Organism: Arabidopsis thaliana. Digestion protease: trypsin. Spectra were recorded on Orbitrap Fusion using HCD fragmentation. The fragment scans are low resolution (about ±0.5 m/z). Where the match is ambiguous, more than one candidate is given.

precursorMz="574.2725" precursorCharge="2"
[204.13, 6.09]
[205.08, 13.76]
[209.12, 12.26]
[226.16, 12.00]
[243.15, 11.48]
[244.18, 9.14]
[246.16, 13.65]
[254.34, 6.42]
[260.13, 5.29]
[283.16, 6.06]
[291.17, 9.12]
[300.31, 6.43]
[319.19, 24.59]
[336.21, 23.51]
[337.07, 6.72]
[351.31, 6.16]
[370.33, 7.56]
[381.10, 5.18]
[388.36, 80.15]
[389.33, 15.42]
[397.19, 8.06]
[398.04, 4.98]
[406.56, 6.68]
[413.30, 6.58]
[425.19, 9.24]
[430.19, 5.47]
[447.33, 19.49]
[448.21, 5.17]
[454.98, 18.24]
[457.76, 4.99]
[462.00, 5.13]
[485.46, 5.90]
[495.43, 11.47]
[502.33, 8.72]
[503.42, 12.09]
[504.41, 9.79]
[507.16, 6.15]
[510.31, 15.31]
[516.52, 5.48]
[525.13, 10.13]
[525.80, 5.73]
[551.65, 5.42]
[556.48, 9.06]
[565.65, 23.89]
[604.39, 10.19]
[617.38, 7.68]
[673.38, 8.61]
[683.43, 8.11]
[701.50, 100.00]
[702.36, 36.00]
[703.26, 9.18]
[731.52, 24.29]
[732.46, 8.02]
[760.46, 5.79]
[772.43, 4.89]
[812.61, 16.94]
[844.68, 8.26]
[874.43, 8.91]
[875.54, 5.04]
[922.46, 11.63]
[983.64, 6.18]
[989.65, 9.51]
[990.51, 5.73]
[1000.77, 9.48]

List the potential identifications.
FGNQPTDPSGK
Est. probability: 99%

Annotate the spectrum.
[(204.13, "y2"), (205.08, "b2"), (291.17, "a3 or y3"), (319.19, "b3"), (351.31, "y7^2"), (370.33, "y4-H2O"), (388.36, "y4"), (389.33, "y4 iso1"), (430.19, "b4-NH3"), (447.33, "b4"), (448.21, "b4 iso1"), (485.46, "y5-H2O"), (503.42, "y5"), (565.65, "precursor-H2O^2"), (604.39, "y6"), (617.38, "a6"), (683.43, "y7-H2O"), (701.50, "y7"), (702.36, "y7 iso1"), (760.46, "b7")]